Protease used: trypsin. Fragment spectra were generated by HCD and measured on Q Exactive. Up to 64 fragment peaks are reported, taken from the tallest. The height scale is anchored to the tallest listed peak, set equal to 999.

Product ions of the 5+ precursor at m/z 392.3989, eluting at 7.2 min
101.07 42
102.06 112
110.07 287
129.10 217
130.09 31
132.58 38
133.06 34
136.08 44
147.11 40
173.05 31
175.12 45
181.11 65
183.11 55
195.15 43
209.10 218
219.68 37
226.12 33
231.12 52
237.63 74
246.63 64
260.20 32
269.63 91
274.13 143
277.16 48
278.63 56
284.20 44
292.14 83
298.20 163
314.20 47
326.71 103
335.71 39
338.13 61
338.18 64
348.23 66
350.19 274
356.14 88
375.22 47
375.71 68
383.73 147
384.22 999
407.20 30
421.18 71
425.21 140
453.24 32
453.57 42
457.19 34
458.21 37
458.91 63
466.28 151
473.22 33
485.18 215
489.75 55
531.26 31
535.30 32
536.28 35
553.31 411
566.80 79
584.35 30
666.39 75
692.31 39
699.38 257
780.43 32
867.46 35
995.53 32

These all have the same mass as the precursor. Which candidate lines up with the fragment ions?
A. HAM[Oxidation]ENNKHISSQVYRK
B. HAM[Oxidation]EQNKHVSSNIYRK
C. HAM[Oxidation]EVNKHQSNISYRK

C fits best. How many b and y ions match? 8 for A, 7 for B and 13 for C.

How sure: firm
Assigned peaks:
101.07: Imm-Q
102.06: Imm-E
110.07: Imm-H
129.10: y(1)-H2O
130.09: y(1)-NH3
136.08: Imm-Y
147.11: y(1)
181.11: a(2)
209.10: b(2)
277.16: y(4)++
292.14: b(3)-CH4SO
338.13: b(3)-H2O
356.14: b(3)
407.20: SYR internal
421.18: b(4)-CH4SO
457.19: a(4)
458.91: y(11)+++
466.28: y(3)
473.22: b(8)-H2O++
485.18: b(4)
489.75: y(8)-NH3++
535.30: y(4)-H2O
536.28: y(4)-NH3
553.31: y(4)
566.80: y(9)++
666.39: y(5)
780.43: y(6)
867.46: y(7)
995.53: y(8)